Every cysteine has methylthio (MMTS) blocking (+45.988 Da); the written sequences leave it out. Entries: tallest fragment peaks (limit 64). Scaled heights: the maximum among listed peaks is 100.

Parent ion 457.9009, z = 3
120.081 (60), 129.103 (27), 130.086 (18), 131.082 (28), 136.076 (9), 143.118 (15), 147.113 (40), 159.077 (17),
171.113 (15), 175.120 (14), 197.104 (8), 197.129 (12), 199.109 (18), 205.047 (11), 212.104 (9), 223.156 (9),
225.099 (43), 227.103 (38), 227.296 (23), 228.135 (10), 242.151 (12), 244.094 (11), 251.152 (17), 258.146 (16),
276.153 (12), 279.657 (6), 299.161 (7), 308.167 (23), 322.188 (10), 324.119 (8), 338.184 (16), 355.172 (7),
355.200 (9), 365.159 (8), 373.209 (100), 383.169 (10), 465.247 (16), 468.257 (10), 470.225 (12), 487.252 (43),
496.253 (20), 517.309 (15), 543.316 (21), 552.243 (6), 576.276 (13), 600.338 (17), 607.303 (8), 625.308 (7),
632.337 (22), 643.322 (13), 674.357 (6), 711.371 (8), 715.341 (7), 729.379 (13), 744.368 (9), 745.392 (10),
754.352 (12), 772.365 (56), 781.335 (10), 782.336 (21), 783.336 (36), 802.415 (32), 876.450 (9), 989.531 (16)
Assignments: y1 +K 147.113, y2 +E 276.153, y3 +P 373.209, y4 +N 487.252, y5 +I 600.338, y6 +E 729.379, y7 +F 876.450, y8 +L 989.531, b2 +GT 159.077, b4 +SH 383.169, b5 +L 496.253, b6 +F 643.322, b7 +E 772.365, y1-H2O 129.103, y1-NH3 130.086, y2-H2O 258.146, y3-H2O 355.200, y4-NH3 470.225, y6-H2O 711.371, b4-H2O 365.159, b6-H2O 625.308, b7-H2O 754.352, a2 131.082, a4 355.172, a5 468.257, a7 744.368, SH-CO internal 197.104, PE-CO internal 199.109, NP internal 212.104, HL-CO internal 223.156, SH internal 225.099, PE internal 227.103, IN internal 228.135, HL internal 251.152, SHL internal 338.184, F immonium 120.081
Putative IDs: {"GTSHLFEINPEK": 0.99}
PTMs: none
Elemental formula: C61H94N16O20
Monoisotopic mass: 1370.6830 Da
Backbone bonds with an ion: 9 of 11
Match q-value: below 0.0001
Measured neutral mass: 1370.681 Da
Residues the ladder does not order: G1-T2, S3-H4

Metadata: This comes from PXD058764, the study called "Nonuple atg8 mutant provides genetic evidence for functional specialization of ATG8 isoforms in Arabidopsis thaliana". The material is from Arabidopsis thaliana. Recorded for this sample: strain: Col-0; material: seedlings, 7-day-old; extract: streptavidin pull-down of biotinylated proteins, on-bead trypsin digest. The digest was prepared with trypsin. Spectra were recorded on Orbitrap Exploris 480 using HCD fragmentation.